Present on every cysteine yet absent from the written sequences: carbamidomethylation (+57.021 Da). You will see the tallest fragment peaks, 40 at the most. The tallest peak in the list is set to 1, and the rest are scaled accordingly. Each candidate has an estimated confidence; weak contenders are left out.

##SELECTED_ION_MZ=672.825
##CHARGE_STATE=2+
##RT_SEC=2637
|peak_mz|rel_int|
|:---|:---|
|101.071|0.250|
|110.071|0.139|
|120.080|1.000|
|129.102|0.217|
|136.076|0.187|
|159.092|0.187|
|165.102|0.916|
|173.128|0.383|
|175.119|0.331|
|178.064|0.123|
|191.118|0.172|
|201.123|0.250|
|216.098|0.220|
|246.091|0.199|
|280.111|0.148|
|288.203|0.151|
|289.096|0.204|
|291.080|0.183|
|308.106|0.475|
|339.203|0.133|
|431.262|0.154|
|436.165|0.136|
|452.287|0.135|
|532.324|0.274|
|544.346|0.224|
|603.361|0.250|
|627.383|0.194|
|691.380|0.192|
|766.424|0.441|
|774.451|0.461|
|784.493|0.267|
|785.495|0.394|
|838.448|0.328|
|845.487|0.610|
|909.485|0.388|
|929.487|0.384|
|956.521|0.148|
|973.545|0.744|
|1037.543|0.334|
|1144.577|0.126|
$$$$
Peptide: FCQAFM[+15.9949]LE[+14.0157]LR [fairly confident, 90%]
Monoisotopic mass: 1343.6366 Da; Share of listed intensity explained: 51%; Backbone bonds with an ion: 8 of 9; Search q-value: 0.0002; Observed mass: 1343.635 Da; Order not shown by the fragments: F1-C2
Labelled peaks: imm(F) 120.080, y8-CH4SO 973.545, y7-CH4SO 845.487, b2 308.106, y6-CH4SO 774.451, y7 909.485, y8 1037.543, y1 175.119, y6 838.448, imm(Q) 101.071, y4 544.346, y5-CH4SO 627.383, y5 691.380, y3 431.262, y2 288.203, a2 280.111, b3 436.165

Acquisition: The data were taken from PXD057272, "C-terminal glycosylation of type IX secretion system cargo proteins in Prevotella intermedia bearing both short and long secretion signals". The material is from Prevotella intermedia ATCC 25611 = DSM 20706. Sample conditions: strain: ATCC 25611; medium: brain-heart infusion and tryptic soy broth with hemin, vitamin K and cysteine; time: 24 h growth. Proteins were cut into peptides with trypsin. Recorded on Orbitrap Fusion Lumos.